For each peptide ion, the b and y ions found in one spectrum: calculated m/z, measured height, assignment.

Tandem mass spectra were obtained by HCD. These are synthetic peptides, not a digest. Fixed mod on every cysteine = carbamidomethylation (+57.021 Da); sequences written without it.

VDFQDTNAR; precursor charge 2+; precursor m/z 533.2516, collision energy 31
175.119 50 y1
215.103 300 b2
246.156 40 y2
352.670 40 y6++
360.199 60 y3
362.171 50 b3
426.204 120 y7++
461.247 350 y4
576.274 999 y5
704.332 619 y6
851.401 529 y7
966.428 460 y8

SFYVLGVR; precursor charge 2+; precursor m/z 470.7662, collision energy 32
175.119 130 y1
235.108 360 b2
274.187 20 y2
331.209 290 y3
398.171 160 b3
444.293 649 y4
497.239 10 b4
543.361 549 y5
706.425 999 y6

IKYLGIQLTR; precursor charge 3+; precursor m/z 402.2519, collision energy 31
175.119 420 y1
242.186 70 b2
276.167 470 y2
389.251 999 y3
405.250 100 b3
517.309 979 y4
546.332 60 y9++
575.355 400 b5
630.393 50 y5
687.415 220 y6
688.439 160 b6
800.499 80 y7
963.562 60 y8

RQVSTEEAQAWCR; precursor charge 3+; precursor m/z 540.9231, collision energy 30
175.119 190 y1
261.118 50 y3++
285.167 50 b2
296.637 40 y4++
335.150 300 y2
351.182 40 b6++
360.666 30 y5++
384.235 210 b3
396.185 20 y6++
415.704 160 b7++
451.222 100 b8++
471.267 170 b4
515.252 20 b9++
521.229 779 y3
550.770 50 b10++
572.315 250 b5
592.266 999 y4
701.358 589 b6
720.325 490 y5
791.362 220 y6
830.400 659 b7
901.437 210 b8
920.404 80 y7
1029.496 40 b9
1100.533 30 b10

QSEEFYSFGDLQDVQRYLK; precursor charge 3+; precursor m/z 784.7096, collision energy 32
147.113 170 y1
216.098 70 b2
260.197 70 y2
345.140 20 b3
403.748 20 y6++
423.260 20 y3
474.183 10 b4
525.291 10 y8++
579.361 60 y4
581.833 160 y9++
621.251 10 b5
639.346 50 y10++
667.857 140 y11++
707.420 110 y5
741.391 200 y12++
784.907 999 y13++
806.488 90 y6
866.439 330 y14++
921.515 150 y7
939.973 200 y15++
1004.494 90 y16++
1049.574 100 y8
1069.016 60 y17++
1112.531 50 y18++
1162.658 60 y9
1334.706 50 y11
1481.775 10 y12
1568.807 10 y13

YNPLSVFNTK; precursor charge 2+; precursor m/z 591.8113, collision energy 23
278.114 470 b2
362.203 20 y3
375.166 20 b3
453.258 999 y8++
488.250 30 b4
509.272 50 y4
510.280 60 y9++
575.282 10 b5
608.340 50 y5
695.372 160 y6
808.456 30 y7
905.509 829 y8

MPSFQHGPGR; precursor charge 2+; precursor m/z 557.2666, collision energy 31
175.119 50 y1
229.101 60 b2
262.140 40 y5++
316.133 80 b3
329.193 90 y3
386.215 340 y4
399.704 70 y7++
443.220 220 y8++
463.201 20 b4
491.746 999 y9++
523.274 340 y5
591.260 30 b5
651.332 170 y6
728.318 40 b6
785.340 20 b7
798.401 160 y7
885.433 360 y8
982.485 270 y9

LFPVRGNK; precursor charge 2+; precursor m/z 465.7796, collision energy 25
147.113 20 y1
261.160 210 b2
335.705 999 b6++
409.238 130 y7++
457.281 20 b4
573.347 20 y5
670.399 919 y6
784.446 10 b7
817.468 20 y7

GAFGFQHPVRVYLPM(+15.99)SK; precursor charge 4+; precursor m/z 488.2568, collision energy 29
129.066 150 b2
147.113 30 y1
234.145 50 y2
276.134 60 b3
333.156 30 b4
402.562 30 y10+++
448.248 40 y11+++
478.233 100 y4
480.224 30 b5
490.934 20 y12+++
491.598 10 b13+++
505.279 20 y8++
539.957 150 y13+++
554.813 20 y9++
558.964 999 y14+++
591.317 20 y5
601.971 30 b16+++
603.339 539 y10++
607.987 849 y15+++
671.869 330 y11++
735.898 110 y12++
736.893 40 b13++
754.380 10 y6
809.432 40 y13++
837.943 90 y14++

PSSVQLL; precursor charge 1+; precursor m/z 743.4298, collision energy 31
132.102 210 y1
185.092 200 b2
272.124 609 b3
371.193 549 b4
373.245 160 y3
472.313 60 y4
499.251 999 b5
612.335 509 b6

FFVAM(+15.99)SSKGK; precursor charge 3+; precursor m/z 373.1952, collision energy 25
147.113 50 y1
204.134 80 y2
253.650 10 y5++
295.144 260 b2
327.168 210 y6++
332.229 40 y3
362.687 709 y7++
394.213 30 b3
412.221 999 y8++
419.261 100 y4
465.250 20 b4
485.755 430 y9++
506.293 450 y5
653.329 430 y6
724.366 679 y7
823.434 30 y8

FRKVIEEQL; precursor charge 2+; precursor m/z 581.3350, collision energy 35
132.102 180 y1
260.160 150 y2
304.177 200 b2
322.716 50 b5++
389.203 40 y3
432.272 160 b3
451.758 300 b7++
515.788 420 b8++
531.340 350 b4
644.424 599 b5
773.467 889 b6
902.509 999 b7
1030.568 190 b8

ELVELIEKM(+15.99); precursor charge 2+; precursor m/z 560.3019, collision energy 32
166.053 290 y1
243.134 999 b2
268.641 30 y4++
294.148 759 y2
342.202 380 b3
423.191 719 y3
439.239 20 y7++
471.245 150 b4
536.275 729 y4
584.329 110 b5
649.359 759 y5
697.413 30 b6
778.401 679 y6
877.470 450 y7
990.554 20 y8

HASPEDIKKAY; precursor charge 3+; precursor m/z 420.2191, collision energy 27
182.081 200 y1
209.103 330 b2
253.118 50 y2
255.158 20 y4++
261.619 30 b5++
296.135 280 b3
311.700 999 y5++
319.132 20 b6++
369.213 150 y6++
381.213 170 y3
393.188 40 b4
482.261 290 y8++
503.769 70 b9++
509.308 400 y4
522.231 130 b5
525.777 210 y9++
539.288 130 b10++
561.295 140 y10++
622.392 60 y5
637.258 470 b6
737.419 80 y6
750.342 40 b7
866.462 20 y7
878.437 20 b8
963.515 10 y8